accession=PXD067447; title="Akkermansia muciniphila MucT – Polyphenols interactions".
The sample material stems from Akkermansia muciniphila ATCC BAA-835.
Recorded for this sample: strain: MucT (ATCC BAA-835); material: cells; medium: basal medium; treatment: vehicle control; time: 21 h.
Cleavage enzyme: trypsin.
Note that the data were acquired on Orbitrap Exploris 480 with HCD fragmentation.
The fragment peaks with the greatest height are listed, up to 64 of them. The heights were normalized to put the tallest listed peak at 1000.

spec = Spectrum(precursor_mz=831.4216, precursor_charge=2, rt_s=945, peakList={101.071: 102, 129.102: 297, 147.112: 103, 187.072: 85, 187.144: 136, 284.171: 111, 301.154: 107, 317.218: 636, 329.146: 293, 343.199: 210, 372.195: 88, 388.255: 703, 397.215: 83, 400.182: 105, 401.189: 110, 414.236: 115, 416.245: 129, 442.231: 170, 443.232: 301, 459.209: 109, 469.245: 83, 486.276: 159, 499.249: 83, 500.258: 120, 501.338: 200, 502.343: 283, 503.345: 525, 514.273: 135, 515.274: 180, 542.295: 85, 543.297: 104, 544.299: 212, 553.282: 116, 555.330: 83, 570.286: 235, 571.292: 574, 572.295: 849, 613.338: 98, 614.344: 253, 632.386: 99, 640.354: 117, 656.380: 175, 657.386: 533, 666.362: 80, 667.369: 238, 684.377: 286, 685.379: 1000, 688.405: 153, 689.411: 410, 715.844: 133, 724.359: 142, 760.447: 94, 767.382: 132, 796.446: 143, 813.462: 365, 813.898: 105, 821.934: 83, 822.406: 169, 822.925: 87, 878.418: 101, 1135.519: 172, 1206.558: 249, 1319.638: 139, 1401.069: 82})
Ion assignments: 147.112 is y1 +K; 284.171 is y2 +H; 878.418 is y6; 1135.519 is y8 +QE; 1206.558 is y9 +A; 1319.638 is y10 +L; 724.359 is y11++ +Q; 343.199 is b3 +TLQ; 129.102 is y1-H2O; 715.844 is y11-NH3++; 187.144 is a2; 822.406 is parent-H2O++; 101.071 is immonium Q
Interpretation: TLQLAQEC(pam)YEKHK
Conf.: speculative, 35%
Precursor neutral mass: 1660.829 Da